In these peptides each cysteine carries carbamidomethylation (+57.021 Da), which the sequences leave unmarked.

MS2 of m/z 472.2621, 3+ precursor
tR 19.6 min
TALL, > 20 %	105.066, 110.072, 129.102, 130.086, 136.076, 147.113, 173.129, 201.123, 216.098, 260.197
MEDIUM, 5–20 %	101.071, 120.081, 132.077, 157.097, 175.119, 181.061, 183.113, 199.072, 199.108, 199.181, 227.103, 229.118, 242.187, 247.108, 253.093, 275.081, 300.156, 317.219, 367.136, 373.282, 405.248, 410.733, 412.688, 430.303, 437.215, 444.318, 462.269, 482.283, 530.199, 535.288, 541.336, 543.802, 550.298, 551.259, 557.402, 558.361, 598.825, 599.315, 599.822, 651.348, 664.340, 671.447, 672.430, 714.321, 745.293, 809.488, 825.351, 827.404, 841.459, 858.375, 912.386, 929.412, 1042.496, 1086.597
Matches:
* ISQYNHDIALLK - 99%
Mods: none | Monoisotopic mass: 1413.7616 Da | Mass error: +2.0 ppm | Cleavages seen: 11 of 11 | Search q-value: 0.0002 | Neutral mass: 1413.764 Da | Residues the ladder does not order: none
Fragment annotation: immonium Q (101.07), immonium H (110.07), y1-H2O (129.10), y1-NH3 (130.09), immonium Y (136.08), y1 (147.11), a2 (173.13), b2-H2O (183.11), b2 (201.12), internal SQ (216.10), internal DI (229.12), y2-H2O (242.19), internal HD (253.09), y2 (260.20), internal DIA (300.16), internal NHD (367.14), y3 (373.28), y7++ (405.25), internal HDIA (437.22), y4 (444.32), y8++ (462.27), internal YNHD (530.20), y9-NH3++ (535.29), y9++ (543.80), y5 (557.40), y10-H2O++ (598.83), y10-NH3++ (599.32), y10-NH3++ iso1 (599.82), y11++ (651.35), y6 (672.43), y7 (809.49), b7 (858.38), b9 (1042.50), y9 (1086.60)

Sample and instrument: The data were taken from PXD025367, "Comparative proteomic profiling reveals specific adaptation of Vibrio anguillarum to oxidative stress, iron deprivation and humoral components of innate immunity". Conditions of this sample: organism: Vibrio anguillarum. Proteolysis was carried out with trypsin. Acquisition: HCD on Q Exactive.